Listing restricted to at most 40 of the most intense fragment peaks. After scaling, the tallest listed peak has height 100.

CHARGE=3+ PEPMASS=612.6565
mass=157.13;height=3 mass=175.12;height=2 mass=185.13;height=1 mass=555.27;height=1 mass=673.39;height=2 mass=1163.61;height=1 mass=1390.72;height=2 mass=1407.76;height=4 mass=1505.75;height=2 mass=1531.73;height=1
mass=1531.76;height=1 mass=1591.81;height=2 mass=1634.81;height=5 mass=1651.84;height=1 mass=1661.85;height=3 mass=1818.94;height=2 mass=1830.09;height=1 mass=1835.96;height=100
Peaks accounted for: 157.13: a2, 175.12: y1, 185.13: b2, 555.27: y4, 1163.61: y9-NH3, 1390.72: y11-NH3, 1407.76: y11, 1505.75: y12-NH3, 1634.81: y13-NH3, 1651.84: y13, 1661.85: b14, 1835.96: p
ID: ALEDNLARIRENHER
Confidence: high
Elemental formula: C75H126N28O26 | Calculated mass: 1834.9398 Da | Matched intensity: 93% | Bonds covered: 4 of 14 | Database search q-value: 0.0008 | Protein match: Mannosyl-oligosaccharide 1,2-alpha-mannosidase IA (MAN1A1, P33908) | Precursor neutral mass: 1834.948 Da | Residues whose order the peaks leave open: A1-L2, E3-D4, N5-E11, N12-E14

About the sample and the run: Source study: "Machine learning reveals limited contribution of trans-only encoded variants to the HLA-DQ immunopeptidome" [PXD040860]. Biological source: Homo sapiens. Recorded for this sample: run type: fraction series; strain: IHW09090; material: HLA-homozygous B lymphoblastoid cells; medium: RPMI with 15% fetal bovine serum and sodium pyruvate; extract: HLA-DQ-bound peptides (SPVL3 antibody affinity eluate); fraction: RP-HPLC fraction 18. The peptides were not produced by a protease digestion step. These spectra were measured on TripleTOF 5600.